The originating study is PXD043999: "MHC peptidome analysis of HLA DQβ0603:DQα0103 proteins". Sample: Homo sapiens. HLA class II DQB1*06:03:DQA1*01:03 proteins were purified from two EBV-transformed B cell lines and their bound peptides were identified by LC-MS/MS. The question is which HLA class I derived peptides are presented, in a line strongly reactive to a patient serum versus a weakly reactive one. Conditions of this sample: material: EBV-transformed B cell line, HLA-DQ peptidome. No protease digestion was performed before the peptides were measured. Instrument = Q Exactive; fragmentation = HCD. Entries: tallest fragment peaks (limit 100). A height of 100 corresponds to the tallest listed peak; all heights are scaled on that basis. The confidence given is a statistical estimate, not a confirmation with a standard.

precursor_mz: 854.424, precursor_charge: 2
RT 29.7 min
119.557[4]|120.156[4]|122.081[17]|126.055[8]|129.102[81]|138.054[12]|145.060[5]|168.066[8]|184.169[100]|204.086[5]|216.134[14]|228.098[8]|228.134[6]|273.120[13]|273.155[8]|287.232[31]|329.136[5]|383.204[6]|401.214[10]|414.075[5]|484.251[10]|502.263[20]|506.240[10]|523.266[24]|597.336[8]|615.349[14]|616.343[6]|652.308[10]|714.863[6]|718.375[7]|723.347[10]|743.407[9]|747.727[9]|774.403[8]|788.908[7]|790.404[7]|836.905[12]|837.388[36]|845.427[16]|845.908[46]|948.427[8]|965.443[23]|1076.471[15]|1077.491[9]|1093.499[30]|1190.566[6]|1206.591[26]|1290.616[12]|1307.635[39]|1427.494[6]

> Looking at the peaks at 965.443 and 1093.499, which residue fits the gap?
That is a gap of 128.056, so it matches glutamine (Q) (residue mass 128.059).

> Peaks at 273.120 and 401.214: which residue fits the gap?
That is a gap of 128.094, so it matches lysine (K) (residue mass 128.095).

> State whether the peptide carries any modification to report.
No, nothing to report.

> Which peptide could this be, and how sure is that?
1. GAGSKTLQQNAESRFN (confidence 99%)

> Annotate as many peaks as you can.
845.908 (prec-NH3++); 1307.635 (y11); 837.388 (y7); 1093.499 (y9); 1206.591 (y10); 523.266 (y4); 965.443 (y8); 502.263 (b6); 845.427 (prec-H2O++); 1076.471 (y9-NH3); 216.134 (internal-SK); 615.349 (b7); 273.120 (b4); 1290.616 (y11-NH3); 401.214 (b5); 506.240 (y4-NH3); 652.308 (y5); 484.251 (b6-H2O); 723.347 (y6); 743.407 (b8); 597.336 (b7-H2O); 948.427 (y8-NH3); 273.155 (internal-GSK); 790.404 (y14++); 718.375 (y12++); 714.863 (b14++); 383.204 (b5-H2O); 145.060 (internal-GS)